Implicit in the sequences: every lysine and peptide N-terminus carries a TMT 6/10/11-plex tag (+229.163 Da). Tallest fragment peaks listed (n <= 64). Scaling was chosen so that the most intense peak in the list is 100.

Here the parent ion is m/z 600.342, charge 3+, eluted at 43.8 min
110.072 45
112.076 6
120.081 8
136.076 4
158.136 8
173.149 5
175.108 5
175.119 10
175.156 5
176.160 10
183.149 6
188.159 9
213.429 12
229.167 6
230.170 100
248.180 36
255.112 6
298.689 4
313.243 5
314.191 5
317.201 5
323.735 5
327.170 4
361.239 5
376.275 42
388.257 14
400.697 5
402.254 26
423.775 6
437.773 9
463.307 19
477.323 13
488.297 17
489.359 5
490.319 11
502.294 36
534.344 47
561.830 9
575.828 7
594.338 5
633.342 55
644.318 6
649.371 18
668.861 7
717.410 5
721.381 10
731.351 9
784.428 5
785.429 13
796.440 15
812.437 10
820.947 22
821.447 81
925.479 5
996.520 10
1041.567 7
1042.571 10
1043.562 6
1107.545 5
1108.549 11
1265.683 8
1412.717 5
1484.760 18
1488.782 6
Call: SKEAEFDASK
Probability: 99%
Modified residues: only the fixed ones
Elemental formula: C71[13C]12H134N15[15N]3O25
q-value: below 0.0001
Protein: Myosin light chain 3 (MYL3, A0A9L0TG32)
Position in protein: 162-171
Observed mass: 1798.004 Da
Order not fixed by the main ion series: K2-E3
Interpreted peaks:
120.081: F immonium
230.170: cleaved tag
317.201: b1
376.275: y1
402.254: b3++
437.773: b4++
463.307: y2
502.294: b5++
534.344: y3
575.828: b6++
594.338: p-H2O+++
633.342: b7++
649.371: y4
668.861: b8++
796.440: y5
925.479: y6
996.520: y7
1107.545: y8-H2O
1265.683: b7

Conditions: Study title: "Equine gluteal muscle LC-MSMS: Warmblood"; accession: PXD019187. Source organism: Equus caballus. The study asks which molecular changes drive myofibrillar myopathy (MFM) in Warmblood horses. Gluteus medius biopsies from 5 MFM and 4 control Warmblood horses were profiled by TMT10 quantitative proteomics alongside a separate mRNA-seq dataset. Conditions of this sample: strain: Warmblood; material: gluteus medius muscle; mixed groups: myofibrillar myopathy and control horses in one TMT10 set; extract: RIPA buffer protein extract, tryptic peptides. Enzyme used for proteolysis: trypsin. Source instrument: Q Exactive HF.